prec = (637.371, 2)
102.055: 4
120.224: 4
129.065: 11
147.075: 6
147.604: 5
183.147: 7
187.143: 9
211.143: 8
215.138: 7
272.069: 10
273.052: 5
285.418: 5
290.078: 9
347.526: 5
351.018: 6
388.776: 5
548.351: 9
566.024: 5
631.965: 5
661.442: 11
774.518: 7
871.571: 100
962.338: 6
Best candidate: EC(cam)LPLIIFLR
Estimated probability: 0.99
Mods: carbamidomethylation on C2
Elemental formula: C60H100N14O14S
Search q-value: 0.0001
From protein: Small ribosomal subunit protein eS4, X isoform (RPS4X, P62701)
Protein's organism: Homo sapiens
Precursor neutral mass: 1272.727 Da
Fragment matches:
102.055: 4 = a1
120.224: 4 = unassigned
129.065: 11 = unassigned
147.075: 6 = unassigned
147.604: 5 = unassigned
183.147: 7 = internal-LP-CO
187.143: 9 = unassigned
211.143: 8 = internal-LP
215.138: 7 = unassigned
272.069: 10 = b2-H2O
273.052: 5 = unassigned
285.418: 5 = unassigned
290.078: 9 = b2
347.526: 5 = unassigned
351.018: 6 = unassigned
388.776: 5 = unassigned
548.351: 9 = y4
566.024: 5 = unassigned
631.965: 5 = unassigned
661.442: 11 = unassigned
774.518: 7 = y6
871.571: 100 = y7
962.338: 6 = unassigned

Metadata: The biological source of the sample is Homo sapiens. Recorded for this sample: strain: peripheral blood mononuclear cells; material: whole cell lysate; extract: affinity pull-down on immobilised UNC0965 (biotinylated UNC0638). The proteins had been digested by trypsin. Instrument | Q Exactive. Fragment peaks have been charge-reduced to 1+ wherever their charge could be determined.